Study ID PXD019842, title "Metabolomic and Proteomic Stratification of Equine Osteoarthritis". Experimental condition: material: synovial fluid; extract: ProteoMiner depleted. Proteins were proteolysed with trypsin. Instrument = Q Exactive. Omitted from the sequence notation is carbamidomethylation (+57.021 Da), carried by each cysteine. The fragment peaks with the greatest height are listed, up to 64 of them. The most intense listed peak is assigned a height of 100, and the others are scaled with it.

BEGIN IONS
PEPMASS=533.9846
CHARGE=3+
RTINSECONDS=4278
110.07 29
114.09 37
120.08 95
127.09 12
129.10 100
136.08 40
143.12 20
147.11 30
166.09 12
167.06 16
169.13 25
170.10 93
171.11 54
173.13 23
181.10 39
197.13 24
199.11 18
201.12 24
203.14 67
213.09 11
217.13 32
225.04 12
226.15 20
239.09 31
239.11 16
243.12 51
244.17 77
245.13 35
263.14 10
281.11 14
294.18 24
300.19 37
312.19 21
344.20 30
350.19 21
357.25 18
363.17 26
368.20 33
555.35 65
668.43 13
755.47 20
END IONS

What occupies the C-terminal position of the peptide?
The residue is lysine (K).

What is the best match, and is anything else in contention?
  LSTSPFVLSIPTLPK (confidence 99%)

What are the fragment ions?
y1-H2O 129.10; imm F 120.08; y2 244.17; y5 555.35; internal-VLS 300.19; y1 147.11; internal-PFV 344.20; internal-IPT-H2O 294.18; b2 201.12; a2 173.13; internal-IPT 312.19; y2-H2O 226.15; y7 755.47; y3 357.25; y6 668.43